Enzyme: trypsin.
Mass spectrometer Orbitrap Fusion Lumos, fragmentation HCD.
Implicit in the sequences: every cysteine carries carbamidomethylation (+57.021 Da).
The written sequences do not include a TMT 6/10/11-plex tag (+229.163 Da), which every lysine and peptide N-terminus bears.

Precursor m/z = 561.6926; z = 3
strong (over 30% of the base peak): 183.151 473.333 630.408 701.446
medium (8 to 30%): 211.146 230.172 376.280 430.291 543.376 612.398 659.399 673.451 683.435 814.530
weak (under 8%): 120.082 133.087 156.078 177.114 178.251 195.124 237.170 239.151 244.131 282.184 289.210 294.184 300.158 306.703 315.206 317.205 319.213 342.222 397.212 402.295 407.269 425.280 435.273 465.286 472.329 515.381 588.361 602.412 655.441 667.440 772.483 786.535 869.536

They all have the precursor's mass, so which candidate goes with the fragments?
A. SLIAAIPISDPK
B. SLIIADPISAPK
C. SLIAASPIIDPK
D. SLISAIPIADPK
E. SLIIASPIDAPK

D

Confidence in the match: 99%
Fragment matches: 473.333 = y2, 701.446 = b5, 630.408 = b4, 183.151 = IP-CO internal, 612.398 = b4-H2O, 814.530 = b6, 430.291 = b2, 543.376 = b3, 683.435 = b5-H2O, 376.280 = y1, 230.172 = intact tag, 211.146 = IP internal, 659.399 = y4, 673.451 = a5, 397.212 = PIAD internal, 588.361 = y3, 317.205 = b1, 869.536 = y6, 282.184 = AIP internal, 237.170 = y2^2, 786.535 = a6, 402.295 = a2, 772.483 = y5, 515.381 = a3, 435.273 = y6^2, 602.412 = a4, 289.210 = a1, 300.158 = IAD internal